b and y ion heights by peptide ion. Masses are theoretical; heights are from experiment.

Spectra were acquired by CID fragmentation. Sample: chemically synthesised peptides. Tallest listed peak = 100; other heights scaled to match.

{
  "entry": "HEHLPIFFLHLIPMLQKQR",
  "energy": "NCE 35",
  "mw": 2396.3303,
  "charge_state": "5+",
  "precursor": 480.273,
  "mz_array": [144.429, 152.092, 173.089, 175.119, 187.115, 202.587, 205.440, 216.140, 243.134, 259.130, 267.109, 268.490, 280.169, 292.157, 300.841, 303.178, 307.656, 336.711, 338.536, 341.180, 364.198, 376.230, 378.875, 402.231, 404.168, 421.917, 424.561, 431.272, 437.732, 450.758, 462.256, 499.950, 507.300, 508.634, 511.266, 517.252, 532.301, 559.331, 563.842, 567.808, 595.352, 613.676, 614.305, 627.703, 632.371, 636.338, 656.362, 665.397, 672.415, 688.913, 692.880, 711.084, 727.389, 741.747, 749.422, 762.448, 803.456, 835.982, 863.469, 874.457, 892.524, 900.508, 984.040, 1013.592, 1021.525, 1126.677, 1130.643, 1134.609],
  "intensity_array": [1, 1, 1, 3, 1, 8, 1, 1, 1, 39, 18, 4, 3, 2, 2, 8, 17, 6, 2, 1, 18, 1, 10, 5, 75, 28, 33, 23, 6, 86, 41, 100, 36, 22, 26, 99, 11, 17, 32, 7, 77, 6, 7, 8, 31, 13, 2, 8, 15, 15, 7, 1, 2, 1, 17, 23, 3, 73, 10, 1, 6, 25, 2, 2, 1, 1, 1, 1],
  "annotation": ["y3 3+", "y2 2+", "b4 3+", "y1", "y4 3+", "b3 2+", "b5 3+", "y3 2+", "b6 3+", "b4 2+", "b2", "y6 3+", "y4 2+", "b7 3+", "y7 3+", "y2", "b5 2+", "y5 2+", "y8 3+", "b8 3+", "b6 2+", "y9 3+", "b9 3+", "y6 2+", "b3", "y10 3+", "b10 3+", "y3", "b7 2+", "y7 2+", "b11 3+", "b12 3+", "y8 2+", "y12 3+", "b8 2+", "b4", "b13 3+", "y4", "y9 2+", "b9 2+", "y14 3+", "b15 3+", "b5", "y15 3+", "y10 2+", "b10 2+", "b16 3+", "y16 3+", "y5", "y11 2+", "b11 2+", "y17 3+", "b6", "b18 3+", "b12 2+", "y12 2+", "y6", "y13 2+", "b14 2+", "b7", "y14 2+", "y7", "b16 2+", "y8", "b8", "y9", "y18 2+", "b9"]
}

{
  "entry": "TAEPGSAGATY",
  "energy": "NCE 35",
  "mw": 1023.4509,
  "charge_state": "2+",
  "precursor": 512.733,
  "mz_array": [173.092, 182.081, 283.129, 302.135, 354.166, 399.187, 411.187, 456.209, 482.225, 543.241, 569.257, 614.278, 626.278, 671.299, 723.331, 742.337, 843.384, 852.373, 923.411],
  "intensity_array": [13, 15, 12, 40, 1, 3, 8, 6, 28, 31, 4, 14, 2, 3, 100, 17, 28, 1, 1],
  "annotation": ["b2", "y1", "y2", "b3", "y3", "b4", "y4", "b5", "y5", "b6", "y6", "b7", "y7", "b8", "y8", "b9", "b10", "y9", "y10"]
}

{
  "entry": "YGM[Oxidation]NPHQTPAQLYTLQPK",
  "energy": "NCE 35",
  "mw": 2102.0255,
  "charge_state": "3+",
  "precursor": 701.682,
  "mz_array": [221.092, 243.158, 244.166, 358.645, 368.127, 372.224, 375.213, 422.674, 431.755, 473.198, 482.170, 485.308, 495.785, 521.724, 531.303, 557.243, 579.830, 586.356, 621.272, 630.353, 677.814, 694.383, 716.282, 749.419, 759.346, 762.912, 809.870, 811.438, 844.341, 862.503, 866.412, 868.460, 930.441, 941.978, 945.388, 970.488, 978.967, 990.562, 1042.441, 1061.599, 1113.478, 1158.652, 1241.537, 1259.699, 1354.621, 1387.758, 1517.684, 1618.732],
  "intensity_array": [1, 1, 12, 1, 4, 8, 2, 3, 2, 7, 7, 14, 4, 1, 1, 11, 46, 43, 58, 6, 82, 1, 4, 100, 20, 15, 9, 23, 13, 47, 9, 12, 28, 10, 27, 13, 1, 16, 1, 5, 10, 8, 3, 2, 1, 1, 1, 1],
  "annotation": ["b2", "y4 2+", "y2", "b6 2+", "b3", "y3", "y6 2+", "b7 2+", "y7 2+", "b8 2+", "b4", "y4", "y8 2+", "b9 2+", "y9 2+", "b10 2+", "y10 2+", "y5", "b11 2+", "y11 2+", "b12 2+", "y12 2+", "b6", "y6", "b13 2+", "y13 2+", "b14 2+", "y14 2+", "b7", "y7", "b15 2+", "y15 2+", "b16 2+", "y16 2+", "b8", "y17 2+", "b17 2+", "y8", "b9", "y9", "b10", "y10", "b11", "y11", "b12", "y12", "b13", "b14"]
}

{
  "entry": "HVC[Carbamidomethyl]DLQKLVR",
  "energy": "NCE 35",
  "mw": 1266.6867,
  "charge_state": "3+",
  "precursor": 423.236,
  "mz_array": [175.119, 199.086, 237.135, 256.600, 258.187, 274.187, 322.216, 377.171, 378.758, 387.271, 397.165, 436.272, 441.219, 497.761, 512.192, 515.366, 516.287, 547.295, 565.821, 625.276, 643.425, 753.335, 756.509, 871.536, 881.430, 994.514, 1031.567],
  "intensity_array": [9, 1, 22, 3, 5, 13, 3, 1, 100, 52, 3, 4, 1, 7, 78, 56, 92, 3, 40, 23, 13, 15, 1, 1, 1, 1, 1],
  "annotation": ["y1", "b3 2+", "b2", "b4 2+", "y4 2+", "y2", "y5 2+", "b6 2+", "y6 2+", "y3", "b3", "y7 2+", "b7 2+", "b8 2+", "b4", "y4", "y8 2+", "b9 2+", "y9 2+", "b5", "y5", "b6", "y6", "y7", "b7", "b8", "y8"]
}

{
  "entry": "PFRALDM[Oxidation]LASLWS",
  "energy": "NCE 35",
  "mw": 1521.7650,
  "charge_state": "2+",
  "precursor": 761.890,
  "mz_array": [245.128, 292.129, 401.230, 405.213, 424.210, 472.267, 480.752, 492.245, 516.271, 559.787, 563.282, 585.351, 616.329, 676.366, 700.378, 709.368, 713.363, 823.402, 847.413, 938.429, 960.497, 1031.534, 1051.513, 1118.566, 1122.550, 1231.650, 1278.651, 1417.730, 1425.719],
  "intensity_array": [1, 22, 12, 3, 4, 3, 5, 4, 15, 40, 4, 12, 31, 3, 66, 91, 3, 5, 10, 2, 20, 50, 1, 28, 1, 100, 2, 1, 1],
  "annotation": ["b2", "y2", "b3", "y3", "b7 2+", "b4", "b8 2+", "y4", "b9 2+", "b10 2+", "y5", "b5", "b11 2+", "y6", "b6", "b12 2+", "y12 2+", "y7", "b7", "y8", "b8", "b9", "y9", "b10", "y10", "b11", "y11", "b12", "y12"]
}

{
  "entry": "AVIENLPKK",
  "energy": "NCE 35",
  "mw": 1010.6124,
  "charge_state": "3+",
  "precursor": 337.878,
  "mz_array": [138.108, 147.113, 171.113, 186.634, 243.176, 275.208, 284.197, 300.197, 364.719, 372.261, 413.239, 421.261, 433.261, 470.795, 485.345, 527.282, 599.388, 640.366, 728.430, 841.514],
  "intensity_array": [1, 1, 9, 1, 1, 1, 1, 1, 4, 1, 1, 100, 1, 2, 1, 1, 1, 1, 1, 1],
  "annotation": ["y2 2+", "y1", "b2", "y3 2+", "y4 2+", "y2", "b3", "y5 2+", "y6 2+", "y3", "b4", "y7 2+", "b8 2+", "y8 2+", "y4", "b5", "y5", "b6", "y6", "y7"]
}

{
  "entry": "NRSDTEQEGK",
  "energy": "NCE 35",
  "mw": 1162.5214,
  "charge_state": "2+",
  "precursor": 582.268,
  "mz_array": [204.134, 271.151, 333.177, 358.183, 461.235, 473.210, 509.215, 525.247, 574.258, 691.326, 806.353, 831.359, 893.385, 960.402, 1017.423, 1049.486],
  "intensity_array": [14, 8, 11, 7, 20, 14, 15, 19, 100, 13, 6, 27, 5, 29, 15, 5],
  "annotation": ["y2", "b2", "y3", "b3", "y4", "b4", "b9 2+", "y9 2+", "b5", "y6", "y7", "b7", "y8", "b8", "b9", "y9"]
}

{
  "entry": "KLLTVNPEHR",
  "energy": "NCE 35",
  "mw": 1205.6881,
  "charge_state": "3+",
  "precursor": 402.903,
  "mz_array": [156.593, 175.119, 221.114, 228.663, 242.186, 269.640, 278.197, 312.178, 326.662, 335.218, 355.270, 376.196, 383.745, 426.720, 441.220, 448.266, 456.318, 483.262, 538.273, 539.804, 555.386, 652.316, 669.429, 751.385, 852.432, 895.525],
  "intensity_array": [3, 5, 1, 2, 5, 100, 1, 27, 31, 7, 8, 2, 2, 7, 9, 1, 19, 31, 85, 70, 35, 24, 21, 1, 1, 1],
  "annotation": ["y2 2+", "y1", "y3 2+", "b4 2+", "b2", "y4 2+", "b5 2+", "y2", "y5 2+", "b6 2+", "b3", "y6 2+", "b7 2+", "y7 2+", "y3", "b8 2+", "b4", "y8 2+", "y4", "y9 2+", "b5", "y5", "b6", "y6", "y7", "b8"]
}

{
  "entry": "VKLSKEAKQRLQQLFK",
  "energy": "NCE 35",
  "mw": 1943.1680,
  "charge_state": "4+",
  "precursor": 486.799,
  "mz_array": [147.113, 171.131, 186.132, 204.136, 228.171, 229.146, 268.166, 278.694, 294.181, 311.527, 332.195, 338.210, 341.255, 343.216, 354.214, 378.734, 388.737, 390.244, 396.912, 407.265, 420.591, 427.938, 428.287, 442.782, 463.605, 506.303, 506.811, 513.311, 530.817, 556.382, 594.864, 615.707, 630.383, 641.404, 663.382, 685.424, 694.904, 756.461, 758.952, 769.462, 776.466, 802.468, 826.004, 859.010, 932.568, 1060.626, 1188.721, 1388.801],
  "intensity_array": [2, 1, 1, 1, 12, 2, 1, 2, 3, 1, 1, 1, 4, 3, 1, 1, 1, 2, 2, 2, 86, 2, 2, 3, 7, 17, 17, 5, 22, 5, 11, 100, 13, 1, 1, 12, 14, 1, 10, 3, 5, 13, 11, 6, 1, 1, 1, 1],
  "annotation": ["y1", "b3 2+", "b5 3+", "y3 2+", "b2", "b6 3+", "y4 2+", "b5 2+", "y2", "y7 3+", "y5 2+", "b9 3+", "b3", "b6 2+", "y8 3+", "b7 2+", "y6 2+", "b10 3+", "y9 3+", "y3", "y10 3+", "b11 3+", "b4", "b8 2+", "y11 3+", "y12 3+", "b9 2+", "b13 3+", "y8 2+", "b5", "y9 2+", "y15 3+", "y10 2+", "b11 2+", "y5", "b6", "y11 2+", "b7", "y12 2+", "b13 2+", "y6", "y13 2+", "b14 2+", "y14 2+", "y7", "y8", "y9", "y11"]
}

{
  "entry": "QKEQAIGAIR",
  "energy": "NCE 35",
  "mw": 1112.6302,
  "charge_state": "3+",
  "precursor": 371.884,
  "mz_array": [129.084, 175.119, 180.124, 193.605, 208.634, 257.635, 265.176, 288.203, 293.153, 300.695, 349.695, 359.240, 364.724, 386.203, 413.725, 416.262, 429.246, 470.267, 493.293, 514.262, 529.346, 585.299, 600.383, 698.383, 826.442, 857.484],
  "intensity_array": [1, 1, 1, 1, 3, 1, 12, 5, 7, 1, 31, 6, 1, 1, 1, 100, 1, 1, 2, 1, 11, 8, 1, 1, 1, 1],
  "annotation": ["b2 2+", "y1", "y3 2+", "b3 2+", "y4 2+", "b4 2+", "y5 2+", "y2", "b5 2+", "y6 2+", "b6 2+", "y3", "y7 2+", "b3", "b8 2+", "y4", "y8 2+", "b9 2+", "y9 2+", "b4", "y5", "b5", "y6", "b6", "b8", "y8"]
}

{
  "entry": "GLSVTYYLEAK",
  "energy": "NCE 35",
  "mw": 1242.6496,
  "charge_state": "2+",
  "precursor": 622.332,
  "mz_array": [218.150, 258.145, 312.174, 347.193, 357.213, 393.705, 444.229, 458.261, 460.277, 493.763, 537.279, 623.340, 784.388, 786.403, 887.451, 897.472, 986.519, 1026.514, 1073.551, 1097.551],
  "intensity_array": [7, 6, 2, 21, 9, 1, 2, 15, 17, 1, 16, 1, 7, 53, 100, 18, 18, 10, 44, 6],
  "annotation": ["y2", "b3", "y5 2+", "y3", "b4", "y6 2+", "y7 2+", "b5", "y4", "y8 2+", "y9 2+", "y5", "b7", "y6", "y7", "b8", "y8", "b9", "y9", "b10"]
}

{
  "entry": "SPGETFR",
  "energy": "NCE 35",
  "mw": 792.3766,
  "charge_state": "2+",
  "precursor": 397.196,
  "mz_array": [175.119, 185.092, 242.114, 276.642, 305.153, 322.187, 353.680, 371.156, 423.235, 472.204, 552.278, 609.299, 619.272, 706.352],
  "intensity_array": [4, 21, 5, 1, 1, 5, 100, 14, 24, 2, 12, 73, 2, 3],
  "annotation": ["y1", "b2", "b3", "y4 2+", "y5 2+", "y2", "y6 2+", "b4", "y3", "b5", "y4", "y5", "b6", "y6"]
}